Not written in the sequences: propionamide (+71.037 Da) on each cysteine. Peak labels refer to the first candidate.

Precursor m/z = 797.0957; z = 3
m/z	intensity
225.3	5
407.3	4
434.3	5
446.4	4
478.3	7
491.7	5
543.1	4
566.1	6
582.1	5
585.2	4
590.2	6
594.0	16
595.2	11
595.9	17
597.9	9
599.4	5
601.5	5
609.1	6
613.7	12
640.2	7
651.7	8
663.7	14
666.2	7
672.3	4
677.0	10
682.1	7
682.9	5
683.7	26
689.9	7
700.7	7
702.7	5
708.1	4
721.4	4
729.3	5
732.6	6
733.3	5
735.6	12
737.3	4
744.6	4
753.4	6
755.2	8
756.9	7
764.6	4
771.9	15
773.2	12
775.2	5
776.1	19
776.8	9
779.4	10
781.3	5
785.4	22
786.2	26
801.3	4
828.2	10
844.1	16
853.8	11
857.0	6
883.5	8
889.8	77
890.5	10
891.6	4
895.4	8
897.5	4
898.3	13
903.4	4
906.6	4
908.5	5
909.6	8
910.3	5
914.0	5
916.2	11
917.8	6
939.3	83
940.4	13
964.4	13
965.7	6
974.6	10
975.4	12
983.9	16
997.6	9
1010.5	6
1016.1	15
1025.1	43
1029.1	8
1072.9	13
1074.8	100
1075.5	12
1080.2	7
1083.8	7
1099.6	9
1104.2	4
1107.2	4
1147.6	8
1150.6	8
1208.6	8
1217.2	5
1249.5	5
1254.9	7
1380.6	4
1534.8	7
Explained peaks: [(446.4, "y_4"), (1208.6, "y_11"), (732.6, "y_14^2 +IAA"), (1534.8, "y_15 +A"), (853.8, "y_17^2 +DG"), (889.8, "y_18^2 +A"), (939.3, "y_19^2 +V"), (974.6, "y_20^2 +A"), (1025.1, "y_21^2 +T"), (1074.8, "y_22^2 +V"), (1016.1, "y_21-18^2"), (908.5, "b_10-18"), (909.6, "b_10-17")]
Ranked matches:
* QIVTAVADGAIAATAAEKYVAAER 0.99
Elemental formula: C104H173N29O35 | Calculated mass: 2388.2649 Da | Error: +0.2 ppm | Bonds covered: 10 of 23 | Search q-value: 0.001 | Species: Eubacterium maltosivorans | Order not shown by the fragments: Q1-I2, D8-G9, I11-A13, T14-V20, A21-R24

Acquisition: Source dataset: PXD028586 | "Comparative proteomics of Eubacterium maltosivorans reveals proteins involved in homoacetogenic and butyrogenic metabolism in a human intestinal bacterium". Sampled organism(s): Eubacterium maltosivorans. Eubacterium maltosivorans, a human intestinal acetogen, was grown on lactate plus acetate, on H2/CO2, or on glucose to find proteins involved in lactate use and in the Wood-Ljungdahl pathway. Cell proteomes from each growth condition (three biological replicates each) were compared. Digestion was done with trypsin. For these measurements the instrument was LTQ Orbitrap and fragmentation was done by CID. Low-resolution MS/MS; allow 0.5 m/z on fragment masses.